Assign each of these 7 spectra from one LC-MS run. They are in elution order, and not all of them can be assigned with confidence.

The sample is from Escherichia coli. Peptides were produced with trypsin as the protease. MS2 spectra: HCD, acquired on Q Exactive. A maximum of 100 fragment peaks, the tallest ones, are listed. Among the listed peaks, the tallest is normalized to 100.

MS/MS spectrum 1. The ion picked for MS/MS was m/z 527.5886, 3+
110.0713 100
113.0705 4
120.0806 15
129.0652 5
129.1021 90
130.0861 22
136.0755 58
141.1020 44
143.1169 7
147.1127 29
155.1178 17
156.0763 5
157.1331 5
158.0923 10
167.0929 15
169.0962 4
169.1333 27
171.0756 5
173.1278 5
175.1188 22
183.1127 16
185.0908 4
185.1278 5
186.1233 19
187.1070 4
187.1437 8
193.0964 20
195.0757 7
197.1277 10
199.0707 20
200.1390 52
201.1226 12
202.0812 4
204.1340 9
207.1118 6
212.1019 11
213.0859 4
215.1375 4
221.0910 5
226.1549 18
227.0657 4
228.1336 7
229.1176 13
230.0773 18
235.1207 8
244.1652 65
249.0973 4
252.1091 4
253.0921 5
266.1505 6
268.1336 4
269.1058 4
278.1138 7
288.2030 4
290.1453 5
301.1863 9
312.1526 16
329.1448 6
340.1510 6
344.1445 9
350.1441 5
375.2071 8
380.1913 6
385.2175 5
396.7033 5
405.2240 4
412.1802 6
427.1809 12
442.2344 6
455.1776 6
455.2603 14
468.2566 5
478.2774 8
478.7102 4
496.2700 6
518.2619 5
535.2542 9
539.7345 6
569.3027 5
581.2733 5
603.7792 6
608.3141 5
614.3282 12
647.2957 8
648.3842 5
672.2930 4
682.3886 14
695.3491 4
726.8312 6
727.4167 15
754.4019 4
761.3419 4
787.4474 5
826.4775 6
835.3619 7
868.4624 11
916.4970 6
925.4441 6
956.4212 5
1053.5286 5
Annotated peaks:
| m/z | ion |
|---|---|
| 147.1127 | y1 |
| 244.1652 | y2 |
| 375.2071 | y3 |
| 754.4019 | y6 |
| 535.2542 | b4 |
| 268.1336 | b4++ |
| 956.4212 | b7 |
| 478.7102 | b7++ |
| 603.7792 | b9++ |
| 129.1021 | y1-H2O |
| 130.0861 | y1-NH3 |
| 226.1549 | y2-H2O |
| 608.3141 | y5-NH3 |
| 266.1505 | b2-NH3 |
| 380.1913 | b3-H2O |
| 350.1441 | internal PDH |
| 110.0713 | imm. H |
| 136.0755 | imm. Y |
Assignment: K(+57.02)PDHYEEIHMPK [very low, 35%] or (+57.02)-KPDHYEEIHMPK [very low, 35%] or something else [very low, 30%]
The site of the modification is ambiguous.

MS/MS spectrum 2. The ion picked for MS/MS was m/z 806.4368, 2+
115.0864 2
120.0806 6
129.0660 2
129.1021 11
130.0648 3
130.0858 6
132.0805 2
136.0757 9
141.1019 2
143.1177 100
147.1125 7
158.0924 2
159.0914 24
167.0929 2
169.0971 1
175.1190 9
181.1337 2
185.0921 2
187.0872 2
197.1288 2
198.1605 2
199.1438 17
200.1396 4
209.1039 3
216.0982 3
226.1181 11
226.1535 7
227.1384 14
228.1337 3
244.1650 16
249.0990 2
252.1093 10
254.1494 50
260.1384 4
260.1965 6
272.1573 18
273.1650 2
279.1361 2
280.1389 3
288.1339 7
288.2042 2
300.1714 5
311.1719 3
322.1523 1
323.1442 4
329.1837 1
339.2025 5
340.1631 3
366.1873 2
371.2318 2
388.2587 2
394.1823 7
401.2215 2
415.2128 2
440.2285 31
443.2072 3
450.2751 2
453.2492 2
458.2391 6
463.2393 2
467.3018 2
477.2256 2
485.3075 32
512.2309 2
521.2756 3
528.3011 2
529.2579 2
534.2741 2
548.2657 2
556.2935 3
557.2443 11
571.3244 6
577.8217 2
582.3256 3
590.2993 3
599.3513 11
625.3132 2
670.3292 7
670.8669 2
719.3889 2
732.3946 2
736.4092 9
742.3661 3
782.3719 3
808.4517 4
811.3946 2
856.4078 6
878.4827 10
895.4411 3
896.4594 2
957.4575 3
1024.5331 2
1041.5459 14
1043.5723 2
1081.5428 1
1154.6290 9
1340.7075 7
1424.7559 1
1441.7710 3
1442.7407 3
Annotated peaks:
| m/z | ion |
|---|---|
| 147.1125 | y1 |
| 260.1965 | y2 |
| 388.2587 | y3 |
| 485.3075 | y4 |
| 599.3513 | y5 |
| 736.4092 | y6 |
| 878.4827 | y8 |
| 1041.5459 | y9 |
| 521.2756 | y9++ |
| 1154.6290 | y10 |
| 577.8217 | y10++ |
| 1340.7075 | y11 |
| 272.1573 | b2 |
| 458.2391 | b3 |
| 571.3244 | b4 |
| 129.1021 | y1-H2O |
| 130.0858 | y1-NH3 |
| 371.2318 | y3-NH3 |
| 582.3256 | y5-NH3 |
| 719.3889 | y6-NH3 |
| 254.1494 | b2-H2O |
| 440.2285 | b3-H2O |
| 143.1177 | a1 |
| 244.1650 | a2 |
| 209.1039 | internal AH |
| 226.1181 | internal PQ |
| 252.1093 | internal HN |
| 260.1384 | internal TW-CO |
| 280.1389 | internal AAH |
| 288.1339 | internal TW |
| 300.1714 | internal WL |
| 323.1442 | internal AHN |
| 339.2025 | internal PQL |
| 340.1631 | internal NPQ |
| 394.1823 | internal AAHN |
| 534.2741 | internal WLYA |
| 136.0757 | imm. Y |
| 159.0914 | imm. W |
Assignment: (+57.02)-ITWLYAAHNPQLK [medium, 75%] or something else [very low, 25%]

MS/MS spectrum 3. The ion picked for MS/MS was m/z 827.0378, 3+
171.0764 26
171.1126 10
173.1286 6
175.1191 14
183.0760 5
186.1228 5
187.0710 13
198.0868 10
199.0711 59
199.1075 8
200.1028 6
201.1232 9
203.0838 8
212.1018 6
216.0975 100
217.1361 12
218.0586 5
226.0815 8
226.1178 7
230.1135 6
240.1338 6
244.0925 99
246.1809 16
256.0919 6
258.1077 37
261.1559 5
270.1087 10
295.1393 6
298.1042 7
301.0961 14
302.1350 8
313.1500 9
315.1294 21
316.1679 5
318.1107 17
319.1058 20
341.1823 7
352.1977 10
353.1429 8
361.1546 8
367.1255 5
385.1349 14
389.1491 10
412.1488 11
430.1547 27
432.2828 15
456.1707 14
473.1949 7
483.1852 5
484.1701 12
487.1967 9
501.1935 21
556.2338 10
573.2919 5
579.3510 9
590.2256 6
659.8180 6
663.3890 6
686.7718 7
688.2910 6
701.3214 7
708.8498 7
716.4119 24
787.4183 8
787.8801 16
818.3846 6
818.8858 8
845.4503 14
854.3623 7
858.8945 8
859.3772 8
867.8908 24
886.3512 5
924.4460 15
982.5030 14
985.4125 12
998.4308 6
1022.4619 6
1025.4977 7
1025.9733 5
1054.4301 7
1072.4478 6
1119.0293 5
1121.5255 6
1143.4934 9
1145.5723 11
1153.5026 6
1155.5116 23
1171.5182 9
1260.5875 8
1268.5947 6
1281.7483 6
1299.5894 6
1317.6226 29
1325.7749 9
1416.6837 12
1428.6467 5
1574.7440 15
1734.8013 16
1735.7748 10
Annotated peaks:
| m/z | ion |
|---|---|
| 246.1809 | y2 |
| 173.1286 | y3++ |
| 432.2828 | y4 |
| 579.3510 | y5 |
| 716.4119 | y6 |
| 845.4503 | y7 |
| 982.5030 | y8 |
| 1145.5723 | y9 |
| 573.2919 | y9++ |
| 1260.5875 | y10 |
| 1317.6226 | y11 |
| 1416.6837 | y12 |
| 708.8498 | y12++ |
| 1574.7440 | y14 |
| 787.8801 | y14++ |
| 1734.8013 | y15 |
| 867.8908 | y15++ |
| 924.4460 | y16++ |
| 1025.4977 | y18++ |
| 244.0925 | b2 |
| 315.1294 | b3 |
| 430.1547 | b4 |
| 501.1935 | b5 |
| 1299.5894 | y11-H2O |
| 858.8945 | y15-H2O++ |
| 859.3772 | y15-NH3++ |
| 226.0815 | b2-H2O |
| 412.1488 | b4-H2O |
| 483.1852 | b5-H2O |
| 216.0975 | a2 |
| 473.1949 | a5 |
| 187.0710 | internal AD |
| 201.1232 | internal TV |
| 203.0838 | internal AM |
| 218.0586 | internal C(+57.02)G |
| 258.1077 | internal ADA |
| 301.0961 | internal C(+57.02)GT-H2O |
| 316.1679 | internal AMI |
| 318.1107 | internal DAM |
| 319.1058 | internal C(+57.02)GT |
| 389.1491 | internal ADAM |
Assignment: (+57.02)-GEADAMIC(+57.02)GTVGDYHEHFSVVK [low, 60%] or GE(+57.02)ADAMIC(+57.02)GTVGDYHEHFSVVK [very low, 5%] or something else [very low, 35%]
The site of the modification is ambiguous.

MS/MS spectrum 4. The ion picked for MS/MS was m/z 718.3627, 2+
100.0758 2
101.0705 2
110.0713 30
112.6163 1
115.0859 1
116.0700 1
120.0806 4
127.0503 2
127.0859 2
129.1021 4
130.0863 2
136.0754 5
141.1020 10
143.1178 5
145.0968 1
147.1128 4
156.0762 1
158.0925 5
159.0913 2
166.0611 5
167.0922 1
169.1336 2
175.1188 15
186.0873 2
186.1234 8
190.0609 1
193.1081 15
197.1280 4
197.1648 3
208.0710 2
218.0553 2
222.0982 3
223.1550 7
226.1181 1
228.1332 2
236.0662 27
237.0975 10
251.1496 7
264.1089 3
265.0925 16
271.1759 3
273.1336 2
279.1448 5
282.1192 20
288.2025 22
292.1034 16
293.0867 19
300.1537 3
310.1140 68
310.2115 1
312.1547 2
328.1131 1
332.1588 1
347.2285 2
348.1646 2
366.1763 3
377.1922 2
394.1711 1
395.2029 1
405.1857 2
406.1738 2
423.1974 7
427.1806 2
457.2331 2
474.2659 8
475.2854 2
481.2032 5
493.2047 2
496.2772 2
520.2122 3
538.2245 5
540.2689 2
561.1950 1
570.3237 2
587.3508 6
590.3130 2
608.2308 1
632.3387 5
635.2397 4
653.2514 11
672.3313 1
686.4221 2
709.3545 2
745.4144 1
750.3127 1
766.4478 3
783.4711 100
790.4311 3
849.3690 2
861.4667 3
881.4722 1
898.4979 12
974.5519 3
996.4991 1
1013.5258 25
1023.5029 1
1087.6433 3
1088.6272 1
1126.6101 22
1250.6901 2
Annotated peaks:
| m/z | ion |
|---|---|
| 175.1188 | y1 |
| 288.2025 | y2 |
| 474.2659 | y4 |
| 587.3508 | y5 |
| 686.4221 | y6 |
| 783.4711 | y7 |
| 898.4979 | y8 |
| 1013.5258 | y9 |
| 1126.6101 | y10 |
| 632.3387 | y11++ |
| 310.1140 | b2 |
| 423.1974 | b3 |
| 538.2245 | b4 |
| 653.2514 | b5 |
| 849.3690 | b7 |
| 158.0925 | y1-NH3 |
| 271.1759 | y2-NH3 |
| 570.3237 | y5-NH3 |
| 766.4478 | y7-NH3 |
| 881.4722 | y8-NH3 |
| 996.4991 | y9-NH3 |
| 292.1034 | b2-H2O |
| 405.1857 | b3-H2O |
| 520.2122 | b4-H2O |
| 635.2397 | b5-H2O |
| 282.1192 | a2 |
| 395.2029 | a3 |
| 709.3545 | prec-H2O++ |
| 169.1336 | internal PV-CO |
| 197.1280 | internal PV |
| 223.1550 | internal HL-CO |
| 251.1496 | internal HL |
| 300.1537 | internal IGE |
| 310.2115 | internal PVI |
| 312.1547 | internal DPV |
| 328.1131 | internal DDP |
| 366.1763 | internal HLD |
| 427.1806 | internal DDPV |
| 481.2032 | internal HLDD |
| 496.2772 | internal PVIGE |
| 110.0713 | imm. H |
Assignment: (+57.02)-DHLDDPVIGELR [medium, 75%] or D(+57.02)HLDDPVIGELR [very low, 5%] or DH(+57.02)LDDPVIGELR [very low, 5%]
The site of the modification is ambiguous.

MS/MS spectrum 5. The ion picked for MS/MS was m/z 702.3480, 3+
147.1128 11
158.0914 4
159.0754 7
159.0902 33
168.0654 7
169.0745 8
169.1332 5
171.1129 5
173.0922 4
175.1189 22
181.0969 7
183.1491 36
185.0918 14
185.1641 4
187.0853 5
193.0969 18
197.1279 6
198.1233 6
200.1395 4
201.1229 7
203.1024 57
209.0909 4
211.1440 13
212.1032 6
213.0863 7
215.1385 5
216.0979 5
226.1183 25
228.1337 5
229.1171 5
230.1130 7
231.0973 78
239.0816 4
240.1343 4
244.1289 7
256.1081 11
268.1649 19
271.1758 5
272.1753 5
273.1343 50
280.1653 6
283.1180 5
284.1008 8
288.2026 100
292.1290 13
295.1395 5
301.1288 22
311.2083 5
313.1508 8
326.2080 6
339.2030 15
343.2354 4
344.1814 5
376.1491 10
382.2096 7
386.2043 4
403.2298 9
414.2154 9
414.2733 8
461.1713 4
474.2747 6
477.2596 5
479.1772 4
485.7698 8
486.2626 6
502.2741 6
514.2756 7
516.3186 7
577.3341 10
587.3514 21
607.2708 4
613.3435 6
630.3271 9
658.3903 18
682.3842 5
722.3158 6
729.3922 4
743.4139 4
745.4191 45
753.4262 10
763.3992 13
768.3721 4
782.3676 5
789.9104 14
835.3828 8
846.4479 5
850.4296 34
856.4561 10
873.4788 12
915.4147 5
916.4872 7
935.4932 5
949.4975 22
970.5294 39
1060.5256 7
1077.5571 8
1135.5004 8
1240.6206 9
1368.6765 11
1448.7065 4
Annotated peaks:
| m/z | ion |
|---|---|
| 175.1189 | y1 |
| 288.2026 | y2 |
| 403.2298 | y3 |
| 516.3186 | y4 |
| 587.3514 | y5 |
| 658.3903 | y6 |
| 745.4191 | y7 |
| 873.4788 | y8 |
| 970.5294 | y9 |
| 485.7698 | y9++ |
| 1448.7065 | y12 |
| 301.1288 | b2 |
| 414.2154 | b3 |
| 1135.5004 | b8 |
| 158.0914 | y1-NH3 |
| 271.1758 | y2-NH3 |
| 386.2043 | y3-NH3 |
| 856.4561 | y8-NH3 |
| 477.2596 | y9-NH3++ |
| 283.1180 | b2-H2O |
| 284.1008 | b2-NH3 |
| 768.3721 | b6-H2O |
| 273.1343 | a2 |
| 212.1032 | internal SAA-H2O |
| 230.1130 | internal SAA |
| 295.1395 | internal PQS-H2O |
| 313.1508 | internal PQS |
| 479.1772 | internal EE(+57.02)Y |
| 607.2708 | internal KEE(+57.02)Y |
| 159.0902 | imm. W |
Assignment: NWIDKEE(+57.02)YPQSAAIDLR [low, 40%] or NWIDKE(+57.02)EYPQSAAIDLR [very low, 10%] or NWIDK(+57.02)EEYPQSAAIDLR [very low, 5%] or something else [low, 45%]
The site of the modification is ambiguous.

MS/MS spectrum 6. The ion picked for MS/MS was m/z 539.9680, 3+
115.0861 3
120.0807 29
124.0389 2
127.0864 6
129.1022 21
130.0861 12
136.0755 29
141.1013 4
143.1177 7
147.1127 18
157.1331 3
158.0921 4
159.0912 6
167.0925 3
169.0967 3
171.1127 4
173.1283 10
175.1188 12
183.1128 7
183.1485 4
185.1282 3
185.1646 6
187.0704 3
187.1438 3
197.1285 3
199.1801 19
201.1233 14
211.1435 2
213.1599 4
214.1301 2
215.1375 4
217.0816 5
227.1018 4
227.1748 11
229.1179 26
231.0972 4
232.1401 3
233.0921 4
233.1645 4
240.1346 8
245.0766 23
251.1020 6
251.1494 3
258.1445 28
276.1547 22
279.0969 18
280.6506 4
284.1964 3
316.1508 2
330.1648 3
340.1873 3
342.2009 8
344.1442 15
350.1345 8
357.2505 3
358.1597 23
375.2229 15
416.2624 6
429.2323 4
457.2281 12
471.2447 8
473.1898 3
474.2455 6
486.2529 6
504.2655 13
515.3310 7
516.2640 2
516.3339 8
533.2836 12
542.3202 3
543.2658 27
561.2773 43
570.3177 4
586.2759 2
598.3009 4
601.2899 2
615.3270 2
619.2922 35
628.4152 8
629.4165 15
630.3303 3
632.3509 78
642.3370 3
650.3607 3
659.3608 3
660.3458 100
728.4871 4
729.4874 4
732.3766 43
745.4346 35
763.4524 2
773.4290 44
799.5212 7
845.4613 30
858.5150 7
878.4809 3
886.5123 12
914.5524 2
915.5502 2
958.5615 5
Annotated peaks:
| m/z | ion |
|---|---|
| 147.1127 | y1 |
| 276.1547 | y2 |
| 375.2229 | y3 |
| 504.2655 | y4 |
| 619.2922 | y5 |
| 732.3766 | y6 |
| 845.4613 | y7 |
| 214.1301 | b1 |
| 474.2455 | b3 |
| 561.2773 | b4 |
| 660.3458 | b5 |
| 773.4290 | b6 |
| 886.5123 | b7 |
| 129.1022 | y1-H2O |
| 130.0861 | y1-NH3 |
| 258.1445 | y2-H2O |
| 486.2529 | y4-H2O |
| 543.2658 | b4-H2O |
| 642.3370 | b5-H2O |
| 533.2836 | a4 |
| 632.3509 | a5 |
| 745.4346 | a6 |
| 858.5150 | a7 |
| 185.1646 | internal VI-CO |
| 199.1801 | internal IL-CO |
| 201.1233 | internal LD-CO |
| 213.1599 | internal VI |
| 217.0816 | internal DE-CO |
| 227.1748 | internal IL |
| 229.1179 | internal LD |
| 233.0921 | internal YS-H2O |
| 245.0766 | internal DE |
| 251.1020 | internal YS |
| 342.2009 | internal LLD |
| 344.1442 | internal DEV |
| 358.1597 | internal LDE |
| 457.2281 | internal LDEV |
| 471.2447 | internal LLDE |
| 473.1898 | internal DEVE |
| 136.0755 | imm. Y |
Assignment: (+57.02)-RPYSVILLDEVEK [fairly high, 90%]
Elemental formula: C73H120N18O23

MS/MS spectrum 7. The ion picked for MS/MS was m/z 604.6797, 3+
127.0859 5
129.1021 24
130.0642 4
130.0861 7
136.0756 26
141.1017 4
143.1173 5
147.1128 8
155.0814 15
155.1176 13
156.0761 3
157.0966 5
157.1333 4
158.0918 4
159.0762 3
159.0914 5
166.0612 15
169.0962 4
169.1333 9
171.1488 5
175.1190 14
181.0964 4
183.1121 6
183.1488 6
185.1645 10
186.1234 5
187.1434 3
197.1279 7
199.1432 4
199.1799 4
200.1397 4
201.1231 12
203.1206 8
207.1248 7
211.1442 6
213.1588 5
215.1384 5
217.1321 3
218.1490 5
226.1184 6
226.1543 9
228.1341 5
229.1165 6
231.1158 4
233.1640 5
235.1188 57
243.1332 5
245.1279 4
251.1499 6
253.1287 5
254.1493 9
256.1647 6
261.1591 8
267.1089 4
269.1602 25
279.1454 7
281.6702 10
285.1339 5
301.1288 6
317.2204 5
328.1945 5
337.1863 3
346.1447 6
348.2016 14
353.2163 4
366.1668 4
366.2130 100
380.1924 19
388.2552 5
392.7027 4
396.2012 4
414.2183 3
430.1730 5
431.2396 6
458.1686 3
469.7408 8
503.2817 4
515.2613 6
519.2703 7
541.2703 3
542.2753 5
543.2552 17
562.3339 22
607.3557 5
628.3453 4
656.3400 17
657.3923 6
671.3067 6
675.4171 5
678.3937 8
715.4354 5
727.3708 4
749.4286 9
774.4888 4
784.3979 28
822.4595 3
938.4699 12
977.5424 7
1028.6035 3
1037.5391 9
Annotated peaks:
| m/z | ion |
|---|---|
| 269.1602 | y2 |
| 366.2130 | y3 |
| 562.3339 | y5 |
| 281.6702 | y5++ |
| 675.4171 | y6 |
| 774.4888 | y7 |
| 243.1332 | b2 |
| 380.1924 | b3 |
| 543.2552 | b4 |
| 656.3400 | b5 |
| 784.3979 | b6 |
| 392.7027 | b6++ |
| 938.4699 | b8 |
| 469.7408 | b8++ |
| 1037.5391 | b9 |
| 519.2703 | b9++ |
| 251.1499 | y2-H2O |
| 348.2016 | y3-H2O |
| 215.1384 | a2 |
| 515.2613 | a4 |
| 628.3453 | a5 |
| 254.1493 | internal PGV |
| 256.1647 | internal GVV |
| 353.2163 | internal PGVV |
| 430.1730 | internal EHY |
| 431.2396 | internal PVPH |
| 542.2753 | internal HYLQ |
| 136.0756 | imm. Y |
Assignment: IEHYLQPGVVLPVPHL selected as M+1 [high, 99%]
Elemental formula: C87H135N21O21